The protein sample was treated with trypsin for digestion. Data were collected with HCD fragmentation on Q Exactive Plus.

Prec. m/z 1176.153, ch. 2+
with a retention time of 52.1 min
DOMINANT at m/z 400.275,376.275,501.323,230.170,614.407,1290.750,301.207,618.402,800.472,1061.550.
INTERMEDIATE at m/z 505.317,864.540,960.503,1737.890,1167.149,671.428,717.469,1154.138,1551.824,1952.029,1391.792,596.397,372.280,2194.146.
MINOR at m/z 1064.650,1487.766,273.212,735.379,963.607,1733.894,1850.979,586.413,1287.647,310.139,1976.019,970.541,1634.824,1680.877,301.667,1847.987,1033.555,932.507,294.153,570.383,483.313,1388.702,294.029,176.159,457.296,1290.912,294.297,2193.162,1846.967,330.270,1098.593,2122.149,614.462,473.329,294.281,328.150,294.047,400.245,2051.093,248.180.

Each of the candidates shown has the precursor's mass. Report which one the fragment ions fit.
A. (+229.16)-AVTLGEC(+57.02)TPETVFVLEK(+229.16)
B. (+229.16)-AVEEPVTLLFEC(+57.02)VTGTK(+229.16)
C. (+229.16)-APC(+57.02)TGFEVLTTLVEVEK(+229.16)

A ((+229.16)-AVTLGEC(+57.02)TPETVFVLEK(+229.16)). Totals of matched b and y ions: 30 for A, 6 for B and 6 for C.

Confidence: secure, 99%
Labelled peaks: 376.275 [y1]; 505.317 [y2]; 618.402 [y3]; 717.469 [y4]; 864.540 [y5]; 963.607 [y6]; 1064.650 [y7]; 1290.750 [y9]; 1391.792 [y10]; 1551.824 [y11]; 1680.877 [y12]; 1737.890 [y13]; 1850.979 [y14]; 1952.029 [y15]; 2051.093 [y16]; 301.207 [b1]; 400.275 [b2]; 501.323 [b3]; 614.407 [b4]; 671.428 [b5]; 800.472 [b6]; 960.503 [b7]; 1061.550 [b8]; 1287.647 [b10]; 1388.702 [b11]; 1487.766 [b12]; 1634.824 [b13]; 1733.894 [b14]; 1846.967 [b15]; 1976.019 [b16]; 483.313 [b3-H2O]; 596.397 [b4-H2O]; 273.212 [a1]; 372.280 [a2]; 473.329 [a3]; 586.413 [a4]; 932.507 [a7]; 1033.555 [a8]; 1167.149 [p-H2O^2]; 310.139 [int. TPE-H2O]; 328.150 [int. TPE]; 230.170 [cleaved tag]